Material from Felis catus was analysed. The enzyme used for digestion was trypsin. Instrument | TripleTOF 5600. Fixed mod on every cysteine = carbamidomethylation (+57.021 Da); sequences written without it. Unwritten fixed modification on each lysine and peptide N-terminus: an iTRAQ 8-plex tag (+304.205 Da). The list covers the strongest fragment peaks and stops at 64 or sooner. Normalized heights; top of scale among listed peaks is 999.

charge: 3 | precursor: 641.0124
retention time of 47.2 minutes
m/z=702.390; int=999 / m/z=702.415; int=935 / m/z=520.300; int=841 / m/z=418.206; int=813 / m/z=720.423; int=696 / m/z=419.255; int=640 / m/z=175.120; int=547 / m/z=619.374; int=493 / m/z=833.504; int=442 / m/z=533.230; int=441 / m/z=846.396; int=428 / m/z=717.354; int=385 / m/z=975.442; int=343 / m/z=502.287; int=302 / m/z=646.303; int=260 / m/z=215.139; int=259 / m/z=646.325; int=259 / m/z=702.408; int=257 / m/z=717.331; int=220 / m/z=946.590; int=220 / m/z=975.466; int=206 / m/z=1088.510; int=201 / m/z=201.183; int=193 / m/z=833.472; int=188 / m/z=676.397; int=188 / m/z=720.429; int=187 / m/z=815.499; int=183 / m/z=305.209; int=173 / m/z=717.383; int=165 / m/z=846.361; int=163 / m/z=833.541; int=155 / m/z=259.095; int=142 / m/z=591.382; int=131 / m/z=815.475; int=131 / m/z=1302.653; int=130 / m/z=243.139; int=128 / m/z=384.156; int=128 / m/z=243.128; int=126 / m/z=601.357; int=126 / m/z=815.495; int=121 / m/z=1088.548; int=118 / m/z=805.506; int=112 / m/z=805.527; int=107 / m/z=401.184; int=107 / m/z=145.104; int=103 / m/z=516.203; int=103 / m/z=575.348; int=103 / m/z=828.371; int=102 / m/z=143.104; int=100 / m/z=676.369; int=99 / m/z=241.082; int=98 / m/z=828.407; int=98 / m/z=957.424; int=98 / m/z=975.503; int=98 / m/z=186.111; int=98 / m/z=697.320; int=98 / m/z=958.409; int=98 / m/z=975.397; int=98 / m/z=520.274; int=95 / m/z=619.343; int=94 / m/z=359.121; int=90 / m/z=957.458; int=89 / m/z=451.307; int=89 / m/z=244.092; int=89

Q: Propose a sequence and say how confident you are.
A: NTVTLLEEALDQDR (prob. 99%)

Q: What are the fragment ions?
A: 175.12 is y_1 | 215.14 is int. TL | 241.08 is int. EE-H2O | 244.09 is int. DQ | 259.10 is int. EE | 359.12 is int. DQD | 401.18 is y_3-NH3 | 418.21 is y_3 | 419.26 is b_1 | 502.29 is b_2-H2O | 516.20 is y_4-NH3 | 520.30 is b_2 | 533.23 is y_4 | 591.38 is a_3 | 601.36 is b_3-H2O | 619.37 is b_3 | 646.33 is y_5 | 702.41 is b_4-H2O | 717.35 is y_6 | 720.42 is b_4 | 805.51 is a_5 | 815.50 is b_5-H2O | 833.50 is b_5 | 846.40 is y_7 | 946.59 is b_6 | 957.42 is y_8-H2O | 958.41 is y_8-NH3 | 975.44 is y_8 | 1088.51 is y_9 | 1302.65 is y_11

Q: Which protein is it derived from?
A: ArfGAP with SH3 domain, ankyrin repeat and PH domain 1 (ASAP1, A0ABI7WKX7), residues 55 to 68.

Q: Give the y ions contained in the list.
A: y1, y3, y4, y5, y6, y7, y8, y9 and y11.